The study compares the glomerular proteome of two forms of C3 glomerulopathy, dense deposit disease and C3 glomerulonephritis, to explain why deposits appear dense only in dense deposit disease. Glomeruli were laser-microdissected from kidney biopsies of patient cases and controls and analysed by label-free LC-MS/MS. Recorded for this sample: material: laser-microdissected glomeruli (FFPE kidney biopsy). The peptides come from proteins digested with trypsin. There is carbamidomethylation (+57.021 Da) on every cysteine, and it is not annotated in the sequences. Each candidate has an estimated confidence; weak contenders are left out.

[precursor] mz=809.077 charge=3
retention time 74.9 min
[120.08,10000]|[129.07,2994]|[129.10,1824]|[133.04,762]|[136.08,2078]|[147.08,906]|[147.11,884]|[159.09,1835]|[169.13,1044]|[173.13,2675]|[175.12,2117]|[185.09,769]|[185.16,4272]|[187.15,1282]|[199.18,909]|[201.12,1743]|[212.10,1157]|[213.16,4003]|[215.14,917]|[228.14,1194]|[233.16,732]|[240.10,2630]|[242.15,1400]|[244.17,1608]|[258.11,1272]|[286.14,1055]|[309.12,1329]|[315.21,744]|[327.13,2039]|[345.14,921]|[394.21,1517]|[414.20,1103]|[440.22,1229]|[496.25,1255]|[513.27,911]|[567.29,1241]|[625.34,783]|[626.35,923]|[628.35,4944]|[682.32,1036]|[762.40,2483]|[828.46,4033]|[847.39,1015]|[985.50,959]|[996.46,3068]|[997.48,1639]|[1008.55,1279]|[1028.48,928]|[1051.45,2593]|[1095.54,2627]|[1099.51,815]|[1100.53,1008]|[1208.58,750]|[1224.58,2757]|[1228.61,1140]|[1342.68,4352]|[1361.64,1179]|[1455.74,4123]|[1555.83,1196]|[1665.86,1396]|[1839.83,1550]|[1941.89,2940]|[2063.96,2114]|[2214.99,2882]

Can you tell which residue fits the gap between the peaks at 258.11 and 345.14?
Difference 87.03, in line with serine (S) (residue mass 87.03).

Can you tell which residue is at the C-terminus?
Lysine [K].

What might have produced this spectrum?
{"EQSIGDIQVLNGYFVHYFAPK": "high, 99%"}

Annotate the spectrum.
120.08 -> immonium F, 129.10 -> y1-18, 136.08 -> immonium Y, 147.11 -> y1, 240.10 -> b2-18, 244.17 -> y2, 258.11 -> b2, 286.14 -> internal IGD, 315.21 -> y3, 327.13 -> b3-18, 345.14 -> b3, 414.20 -> internal GDIQ, 440.22 -> b4-18, 496.25 -> y8-17(2+), 625.34 -> y5, 762.40 -> y6, 1008.55 -> y8, 1228.61 -> y10, 1342.68 -> y11, 1455.74 -> y12, 1665.86 -> y14-17